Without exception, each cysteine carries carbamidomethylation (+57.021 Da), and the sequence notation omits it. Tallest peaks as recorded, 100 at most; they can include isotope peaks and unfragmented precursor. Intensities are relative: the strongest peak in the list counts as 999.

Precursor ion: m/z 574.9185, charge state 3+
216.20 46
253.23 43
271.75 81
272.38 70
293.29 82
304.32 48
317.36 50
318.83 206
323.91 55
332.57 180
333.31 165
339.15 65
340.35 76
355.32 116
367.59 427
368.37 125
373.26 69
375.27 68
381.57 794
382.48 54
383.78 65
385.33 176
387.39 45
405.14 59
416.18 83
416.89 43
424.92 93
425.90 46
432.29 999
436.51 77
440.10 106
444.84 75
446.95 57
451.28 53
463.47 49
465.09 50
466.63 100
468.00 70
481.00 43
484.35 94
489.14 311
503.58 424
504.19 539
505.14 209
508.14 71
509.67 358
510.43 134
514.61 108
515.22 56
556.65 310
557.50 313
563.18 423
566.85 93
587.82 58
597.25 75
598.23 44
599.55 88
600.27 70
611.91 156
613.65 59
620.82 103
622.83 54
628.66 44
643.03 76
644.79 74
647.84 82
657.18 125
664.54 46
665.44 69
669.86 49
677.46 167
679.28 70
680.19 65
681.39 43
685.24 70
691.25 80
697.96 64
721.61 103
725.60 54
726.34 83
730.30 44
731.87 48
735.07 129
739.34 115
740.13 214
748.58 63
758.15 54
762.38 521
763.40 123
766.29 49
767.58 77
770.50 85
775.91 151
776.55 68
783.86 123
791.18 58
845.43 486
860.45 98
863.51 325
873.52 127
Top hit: RAS[Phospho]NAS[Phospho]LPSFM[Oxidation]LPR (almost certain, 99%)
Chemical formula: C67H113N21O26P2S | Theoretical neutral mass: 1721.7362 Da | Intensity explained: 23%
Fragment annotation:
272.38,y2
385.33,y3
863.51,y7
432.29,y7++
489.14,y8++
783.86,y13++
860.45,b7
735.07,y13-H3PO4++
762.38,b7-H3PO4
620.82,b11-H3PO4++
677.46,b12-H3PO4++
763.40,b7-H3PO4 iso1

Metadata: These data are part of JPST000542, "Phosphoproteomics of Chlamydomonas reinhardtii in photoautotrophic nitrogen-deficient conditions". The study asks which phosphorylation events depend on the kinase TAR1 in Chlamydomonas reinhardtii under photoautotrophic nitrogen-deficient conditions with air containing 5% CO2. Wild type, the tar1-1 mutant and a third line (C1, probably a complemented line) were sampled at 0, 0.5 and 6 h, with four replicates each, for phosphoproteomics. Phosphopeptide-enriched digests of Chlamydomonas cells analysed by LC-MS/MS on an LTQ Orbitrap. Conditions of this sample: organism: Chlamydomonas reinhardtii; material: cells; genotype: tar1-1 mutant; medium: photoautotrophic, nitrogen-deficient, air with 5% CO2. Protease used: trypsin. MS instrument: LTQ Orbitrap. Fragments were measured at unit resolution, so match them within 0.5 m/z.